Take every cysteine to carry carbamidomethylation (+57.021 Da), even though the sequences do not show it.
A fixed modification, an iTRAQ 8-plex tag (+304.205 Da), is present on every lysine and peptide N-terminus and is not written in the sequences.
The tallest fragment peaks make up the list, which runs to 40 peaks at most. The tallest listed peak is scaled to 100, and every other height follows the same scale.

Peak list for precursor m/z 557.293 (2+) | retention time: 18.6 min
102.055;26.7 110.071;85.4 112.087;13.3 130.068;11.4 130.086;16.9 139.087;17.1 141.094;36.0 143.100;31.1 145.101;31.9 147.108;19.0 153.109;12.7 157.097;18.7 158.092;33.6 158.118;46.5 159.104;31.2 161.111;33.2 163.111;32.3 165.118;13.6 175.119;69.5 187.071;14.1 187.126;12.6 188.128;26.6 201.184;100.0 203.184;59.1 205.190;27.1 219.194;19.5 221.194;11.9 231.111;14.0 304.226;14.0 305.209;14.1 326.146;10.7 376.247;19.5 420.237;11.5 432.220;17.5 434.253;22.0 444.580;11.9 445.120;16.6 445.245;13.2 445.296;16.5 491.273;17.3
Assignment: FTEAGER
Chance of being right: 0.90
Theoretical neutral mass: 1112.5769 Da
Explained intensity: 17%
Backbone bonds with an ion: 2 of 6
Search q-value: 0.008
Observed mass: 1112.571 Da
Assignments: [(175.119, "y1"), (432.220, "y4"), (158.092, "y1-NH3"), (102.055, "imm. E"), (112.087, "imm. R-NH3"), (305.209, "intact tag")]

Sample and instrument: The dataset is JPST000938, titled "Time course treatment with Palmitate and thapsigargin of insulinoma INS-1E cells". Material from Rattus rattus was analysed. Recorded for this sample: material: INS-1E insulinoma cells; strain: INS-1E. Cleaved with trypsin. Instrument used: LTQ Orbitrap Velos. Fragmentation used: HCD.